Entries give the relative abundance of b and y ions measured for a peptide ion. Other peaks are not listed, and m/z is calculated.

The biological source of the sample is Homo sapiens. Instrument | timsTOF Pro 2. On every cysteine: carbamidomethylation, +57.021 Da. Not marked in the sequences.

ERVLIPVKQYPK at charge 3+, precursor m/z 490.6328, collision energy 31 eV
244.166/263 y2
286.151/206 b2
354.724/183 b6²⁺
381.729/427 y6²⁺
385.219/333 b3
407.229/417 y3
430.255/113 y7²⁺
498.303/999 b4
532.335/145 b9²⁺
535.287/235 y4
611.388/666 b5
663.382/385 y5
762.451/169 y6
807.509/272 b7
859.504/328 y7
935.604/56 b8
972.588/108 y8

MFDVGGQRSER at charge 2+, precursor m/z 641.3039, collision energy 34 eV
279.116/348 b2
391.194/348 y3
394.143/999 b3
732.375/424 y6
888.465/348 y8
891.414/620 b8
978.446/318 b9
1003.492/166 y9
1107.489/772 b10

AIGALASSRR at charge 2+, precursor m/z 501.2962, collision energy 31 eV
242.150/543 b3
313.187/806 b4
331.220/193 y2
418.252/473 y3
505.284/824 y4
576.321/999 y5
584.340/719 b7
689.405/386 y6
760.442/386 y7
817.464/754 y8
827.473/386 b9
930.548/403 y9

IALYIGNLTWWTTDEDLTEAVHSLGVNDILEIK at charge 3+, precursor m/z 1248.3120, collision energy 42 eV
298.213/568 b3
389.239/224 y3
461.276/431 b4
502.324/568 y4
574.360/775 b5
631.381/482 b6
745.424/190 b7
754.428/810 y14²⁺
858.508/620 b8
959.556/465 b9
1000.567/190 y9
1048.050/723 y19²⁺
1145.635/534 b10
1206.611/792 y22²⁺
1299.650/775 y23²⁺
1392.690/396 y24²⁺
1443.214/999 y25²⁺
1585.288/500 y28²⁺

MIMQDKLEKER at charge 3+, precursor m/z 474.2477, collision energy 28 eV
245.132/753 b2
304.162/739 y2
401.743/695 y6²⁺
432.257/883 y3
459.256/174 y7²⁺
504.231/333 b4
523.285/999 y8²⁺
561.299/174 y4
588.806/941 y9²⁺
645.348/550 y10²⁺
674.383/825 y5
1045.564/319 y8

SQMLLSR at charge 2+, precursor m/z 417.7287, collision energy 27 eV
262.151/116 y2
347.138/262 b3
375.235/318 y3
488.319/383 y4
619.360/999 y5

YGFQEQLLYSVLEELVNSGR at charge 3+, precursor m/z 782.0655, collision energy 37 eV
433.215/999 y4
532.284/602 y5
645.368/551 y6
753.320/295 b6
774.410/781 y7
903.453/154 y8
1016.537/141 y9

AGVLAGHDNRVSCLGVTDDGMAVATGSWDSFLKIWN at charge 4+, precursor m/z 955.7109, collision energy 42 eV
319.140/403 y2
560.319/999 y4
673.403/177 y5
803.910/644 b16²⁺
907.504/564 y7
969.460/403 b19²⁺
1099.010/516 b22²⁺
1148.544/548 b23²⁺
1184.063/854 b24²⁺
1208.610/177 y9
1630.759/403 b32²⁺

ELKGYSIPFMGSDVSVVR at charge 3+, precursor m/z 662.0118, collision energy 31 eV
444.745/301 b8²⁺
518.279/999 b9²⁺
559.356/530 y5
591.314/265 b5
597.303/590 y11²⁺
761.415/566 y7
791.430/433 b7
818.437/795 y8
949.477/301 y9
1096.546/144 y10
1193.598/253 y11

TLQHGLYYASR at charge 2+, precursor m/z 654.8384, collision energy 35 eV
262.151/189 y2
480.257/90 b4
496.251/180 y4
537.278/549 b5
650.362/216 b6
659.315/189 y5
772.399/99 y6
813.425/414 b7
829.420/531 y7
966.479/999 y8
1094.538/477 y9

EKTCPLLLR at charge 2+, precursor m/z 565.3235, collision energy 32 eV
258.145/416 b2
359.193/115 b3
401.287/292 y3
514.371/248 y4
519.223/186 b4
611.424/999 y5
771.455/398 y6
872.502/902 y7
1000.597/97 y8